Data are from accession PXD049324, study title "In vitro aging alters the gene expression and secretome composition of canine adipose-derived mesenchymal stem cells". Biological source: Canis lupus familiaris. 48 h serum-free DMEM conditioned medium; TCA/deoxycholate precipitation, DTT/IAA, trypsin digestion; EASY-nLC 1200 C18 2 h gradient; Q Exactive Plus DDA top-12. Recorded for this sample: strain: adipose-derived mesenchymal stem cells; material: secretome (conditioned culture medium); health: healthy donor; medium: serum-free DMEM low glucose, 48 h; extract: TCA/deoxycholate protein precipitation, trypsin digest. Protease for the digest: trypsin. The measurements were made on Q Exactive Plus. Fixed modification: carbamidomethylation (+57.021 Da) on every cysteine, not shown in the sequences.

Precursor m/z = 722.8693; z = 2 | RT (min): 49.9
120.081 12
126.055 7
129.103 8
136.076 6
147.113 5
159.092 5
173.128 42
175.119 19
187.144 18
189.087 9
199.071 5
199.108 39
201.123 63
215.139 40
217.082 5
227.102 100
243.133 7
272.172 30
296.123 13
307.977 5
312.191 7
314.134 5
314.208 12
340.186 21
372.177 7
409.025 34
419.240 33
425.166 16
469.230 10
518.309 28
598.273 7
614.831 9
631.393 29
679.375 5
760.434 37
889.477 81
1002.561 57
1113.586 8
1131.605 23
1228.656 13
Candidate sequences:
  ESPEIEEIVFPR: 0.99
Mods: none
Precursor error: -0.4 ppm
Bonds covered: 10 of 11
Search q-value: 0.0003
Organism: Canis lupus
Measured neutral mass: 1443.724 Da
Stretches of unproven order: E1-S2
Annotated peaks: 227.102 = internal PE, 889.477 = y7, 1002.561 = y8, 215.139 = internal EI-CO, 199.108 = internal PE-CO, 760.434 = y6, 419.240 = y3, 272.172 = y2, 631.393 = y5, 518.309 = y4, 1131.605 = y9, 340.186 = internal PEI, 175.119 = y1, 425.166 = b4-H2O, 296.123 = b3-H2O, 1228.656 = y10, 120.081 = Imm-F, 469.230 = internal PEIE, 614.831 = y10²⁺, 189.087 = a2, 1113.586 = y9-H2O, 598.273 = internal PEIEE, 372.177 = internal EIE, 243.133 = internal EI, 199.071 = b2-H2O, 314.134 = b3, 217.082 = b2